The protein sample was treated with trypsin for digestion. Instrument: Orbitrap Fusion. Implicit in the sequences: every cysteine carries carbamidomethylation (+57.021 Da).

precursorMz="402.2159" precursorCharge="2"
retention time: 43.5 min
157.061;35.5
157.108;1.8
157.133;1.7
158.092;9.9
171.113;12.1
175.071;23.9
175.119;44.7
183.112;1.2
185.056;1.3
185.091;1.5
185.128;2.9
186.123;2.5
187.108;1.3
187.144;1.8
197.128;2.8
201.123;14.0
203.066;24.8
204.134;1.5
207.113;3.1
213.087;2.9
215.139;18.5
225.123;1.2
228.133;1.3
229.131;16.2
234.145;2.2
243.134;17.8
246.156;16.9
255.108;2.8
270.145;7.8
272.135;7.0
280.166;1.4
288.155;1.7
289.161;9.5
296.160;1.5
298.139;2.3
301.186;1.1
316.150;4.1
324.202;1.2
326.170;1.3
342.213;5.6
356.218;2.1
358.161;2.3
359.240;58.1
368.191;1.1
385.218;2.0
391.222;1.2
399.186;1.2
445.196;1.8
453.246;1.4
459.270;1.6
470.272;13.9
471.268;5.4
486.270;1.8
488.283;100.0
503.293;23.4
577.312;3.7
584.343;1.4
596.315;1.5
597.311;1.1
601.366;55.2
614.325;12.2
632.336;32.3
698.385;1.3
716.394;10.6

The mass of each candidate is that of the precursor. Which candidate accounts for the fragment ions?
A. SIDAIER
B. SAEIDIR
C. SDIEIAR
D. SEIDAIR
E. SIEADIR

Option C: SDIEIAR. b and y ions that find a matching peak: 5 for A, 2 for B, 10 for C, 4 for D and 3 for E.

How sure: almost certain, 99%
Fragment ions:
m/z 175.12: y(1) +R
m/z 246.16: y(2) +A
m/z 359.24: y(3) +I
m/z 488.28: y(4) +E
m/z 601.37: y(5) +I
m/z 301.19: y(5)++
m/z 716.39: y(6) +D
m/z 203.07: b(2) +SD
m/z 316.15: b(3) +I
m/z 445.20: b(4) +E
m/z 157.11: y(1)-H2O
m/z 158.09: y(1)-NH3
m/z 229.13: y(2)-NH3
m/z 342.21: y(3)-NH3
m/z 470.27: y(4)-H2O
m/z 584.34: y(5)-NH3
m/z 698.39: y(6)-H2O
m/z 185.06: b(2)-H2O
m/z 298.14: b(3)-H2O
m/z 175.07: a(2)
m/z 288.16: a(3)
m/z 157.13: int. IA-CO
m/z 185.13: int. IA
m/z 215.14: int. IE-CO
m/z 225.12: int. IE-H2O
m/z 243.13: int. IE
m/z 356.22: int. IEI
m/z 358.16: int. DIE